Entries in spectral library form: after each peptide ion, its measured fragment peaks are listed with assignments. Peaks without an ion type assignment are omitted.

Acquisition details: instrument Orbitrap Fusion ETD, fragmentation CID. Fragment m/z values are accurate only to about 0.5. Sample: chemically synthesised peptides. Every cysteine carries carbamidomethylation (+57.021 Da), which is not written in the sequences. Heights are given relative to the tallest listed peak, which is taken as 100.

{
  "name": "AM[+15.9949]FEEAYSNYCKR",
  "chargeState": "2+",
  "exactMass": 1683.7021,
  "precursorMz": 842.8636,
  "Mz": [626.36, 695.31, 734.00, 740.38, 807.46, 827.43, 828.45, 833.79, 990.48, 991.46, 1061.46, 1062.51, 1190.53, 1191.53],
  "int": [22, 13, 86, 28, 24, 86, 22, 27, 100, 28, 78, 24, 54, 20],
  "ion": ["y4", "b6", "y11++", "y5", "y12++", "y6", "y6 13C", "precursor-H2O++", "y7", "y7 13C", "y8", "y8 13C", "y9", "y9 13C"]
}
Probability correct: 0.99